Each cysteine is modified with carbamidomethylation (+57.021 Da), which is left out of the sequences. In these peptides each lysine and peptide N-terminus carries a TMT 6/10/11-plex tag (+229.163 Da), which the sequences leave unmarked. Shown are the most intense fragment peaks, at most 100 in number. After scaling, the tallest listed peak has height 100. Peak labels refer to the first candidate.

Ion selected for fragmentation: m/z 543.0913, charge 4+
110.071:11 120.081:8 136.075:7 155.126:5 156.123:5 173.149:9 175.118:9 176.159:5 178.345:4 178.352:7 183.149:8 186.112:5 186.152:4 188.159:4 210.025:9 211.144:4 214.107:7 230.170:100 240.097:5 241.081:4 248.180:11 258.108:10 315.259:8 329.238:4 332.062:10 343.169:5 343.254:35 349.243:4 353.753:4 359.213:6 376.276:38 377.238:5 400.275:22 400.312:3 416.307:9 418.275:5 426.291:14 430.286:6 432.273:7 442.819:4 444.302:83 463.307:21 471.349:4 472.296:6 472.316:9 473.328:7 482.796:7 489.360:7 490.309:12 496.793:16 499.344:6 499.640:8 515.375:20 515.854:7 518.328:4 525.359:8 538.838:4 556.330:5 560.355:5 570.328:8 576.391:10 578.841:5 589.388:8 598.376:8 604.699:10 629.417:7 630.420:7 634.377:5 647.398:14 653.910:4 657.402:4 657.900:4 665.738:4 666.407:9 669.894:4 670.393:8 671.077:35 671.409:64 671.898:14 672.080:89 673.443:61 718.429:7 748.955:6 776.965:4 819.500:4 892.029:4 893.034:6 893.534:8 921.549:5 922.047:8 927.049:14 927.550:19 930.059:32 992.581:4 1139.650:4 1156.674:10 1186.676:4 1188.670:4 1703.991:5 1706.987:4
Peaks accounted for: intact tag (230.170), y4 (673.443), y1 (376.276), y2 (463.307), b4(2+) (496.793), y3 (576.391), y6(2+) (589.388), b6(3+) (499.640), y9(3+) (598.376), b5(2+) (570.328), Imm-F (120.081), b3(2+) (432.273), y5(2+) (515.854), y8(2+) (718.429), b6(2+) (748.955), b1 (377.238), y7(2+) (653.910), b4 (992.581), precursor-NH3(4+) (538.838), b5 (1139.650), a1 (349.243)
Candidate peptides:
* FKEEFKPLSK (prob. 99%)
Modified residues: only the fixed ones; Monoisotopic mass: 2168.3381 Da; Mass error: -0.9 ppm; Matched intensity: 28%; Cleavages seen: 9 of 9; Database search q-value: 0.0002; Observed mass: 2168.336 Da

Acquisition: The study covers Homo sapiens and Mus musculus. Recorded for this sample: material: patient-derived xenograft tumor; clinical group: ER-positive breast cancer; fraction: 04. The protein sample was treated with trypsin for digestion. Instrument: LTQ Orbitrap; fragmentation: HCD.